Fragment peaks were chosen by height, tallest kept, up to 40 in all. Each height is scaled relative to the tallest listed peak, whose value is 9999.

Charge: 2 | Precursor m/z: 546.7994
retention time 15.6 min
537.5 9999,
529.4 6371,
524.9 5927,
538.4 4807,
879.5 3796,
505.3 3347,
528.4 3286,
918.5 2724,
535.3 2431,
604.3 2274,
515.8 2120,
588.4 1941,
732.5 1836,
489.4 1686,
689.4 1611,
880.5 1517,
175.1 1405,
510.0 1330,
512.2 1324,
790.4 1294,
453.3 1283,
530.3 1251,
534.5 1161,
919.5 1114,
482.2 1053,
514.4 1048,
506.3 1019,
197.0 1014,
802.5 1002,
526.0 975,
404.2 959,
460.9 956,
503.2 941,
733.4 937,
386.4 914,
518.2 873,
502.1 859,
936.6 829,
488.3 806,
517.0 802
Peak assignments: y1 = 175.1, y3 = 404.2, y4-NH3 = 488.3, b4 = 489.4, y4 = 505.3, y4 M+1 = 506.3, precursor-H2O²⁺ = 537.5, b5 = 588.4, y5 = 604.3, b6 = 689.4, y6 = 732.5, y6 M+1 = 733.4, b7 = 790.4, y7 = 879.5, y7 M+1 = 880.5, b8 = 918.5, b8 M+1 = 919.5
Rank 1: GRFQVTTQR - 99%
Modifications: none; Calculated monoisotopic mass: 1091.5836 Da; Measured neutral mass: 1091.584 Da; Order not fixed by the main ion series: G1-R2

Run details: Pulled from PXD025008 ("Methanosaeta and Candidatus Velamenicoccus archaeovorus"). Experimental condition: run type: fraction series; organism: Methanosaeta and Candidatus Velamenicoccus archaeovorus (enrichment culture); material: cells; medium: methanogenic medium with limonene as carbon source; fraction: gel slice 10. Proteins were subjected to digestion with trypsin. Instrument: LTQ Orbitrap Velos, CID. Fragment m/z values are accurate only to about 0.5.